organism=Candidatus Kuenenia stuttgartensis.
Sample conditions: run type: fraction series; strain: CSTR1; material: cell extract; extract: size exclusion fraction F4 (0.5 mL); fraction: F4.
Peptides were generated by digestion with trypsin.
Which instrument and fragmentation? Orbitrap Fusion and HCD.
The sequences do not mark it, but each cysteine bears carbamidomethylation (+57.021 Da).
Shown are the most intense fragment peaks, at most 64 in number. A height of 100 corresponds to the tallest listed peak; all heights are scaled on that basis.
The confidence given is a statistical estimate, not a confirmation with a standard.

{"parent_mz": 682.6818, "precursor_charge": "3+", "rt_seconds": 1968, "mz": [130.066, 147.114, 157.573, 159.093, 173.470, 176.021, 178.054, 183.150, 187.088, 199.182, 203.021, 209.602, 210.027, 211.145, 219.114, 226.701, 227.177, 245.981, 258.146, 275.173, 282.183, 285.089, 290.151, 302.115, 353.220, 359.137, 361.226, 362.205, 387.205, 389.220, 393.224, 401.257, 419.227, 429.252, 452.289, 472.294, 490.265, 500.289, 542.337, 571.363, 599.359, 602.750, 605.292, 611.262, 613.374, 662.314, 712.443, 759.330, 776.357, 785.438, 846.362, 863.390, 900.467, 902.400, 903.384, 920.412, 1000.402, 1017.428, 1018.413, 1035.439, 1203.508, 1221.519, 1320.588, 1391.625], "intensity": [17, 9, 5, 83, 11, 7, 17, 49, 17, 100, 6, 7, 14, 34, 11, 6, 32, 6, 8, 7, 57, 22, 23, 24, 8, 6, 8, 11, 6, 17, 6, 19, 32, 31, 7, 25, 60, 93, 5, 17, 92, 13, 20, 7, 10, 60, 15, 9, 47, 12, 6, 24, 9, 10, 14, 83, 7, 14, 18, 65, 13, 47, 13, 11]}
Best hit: LIPIAFAVWDGSNGDAGSQK
ID confidence: 0.99
Mods: none | Elemental formula: C92H140N24O29 | Monoisotopic mass: 2045.0218 Da | Explained intensity: 81% | Bond coverage: 15 of 19 | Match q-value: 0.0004 | Neutral mass: 2045.024 Da | Order not shown by the fragments: P3-F6
Peak annotations: 147.114 y1+; 159.093 W immonium; 183.150 internal IP-CO; 199.182 a2+; 211.145 internal IP; 219.114 internal AF; 227.177 b2+; 258.146 y2-NH3+; 275.173 y2+; 282.183 internal PIA; 290.151 internal AFA; 302.115 internal WD; 359.137 internal WDG; 362.205 y3+; 389.220 internal AFAV; 419.227 y4+; 429.252 internal PIAF; 490.265 y5+; 500.289 internal PIAFA; 599.359 internal PIAFAV; 602.750 y12-NH3++; 605.292 y6+; 611.262 y12++; 662.314 y7+; 759.330 y8-NH3+; 776.357 y8+; 846.362 y9-NH3+; 863.390 y9+; 902.400 y10-H2O+; 903.384 y10-NH3+; 920.412 y10+; 1017.428 y11-H2O+; 1018.413 y11-NH3+; 1035.439 y11+; 1203.508 y12-H2O+; 1221.519 y12+; 1320.588 y13+; 1391.625 y14+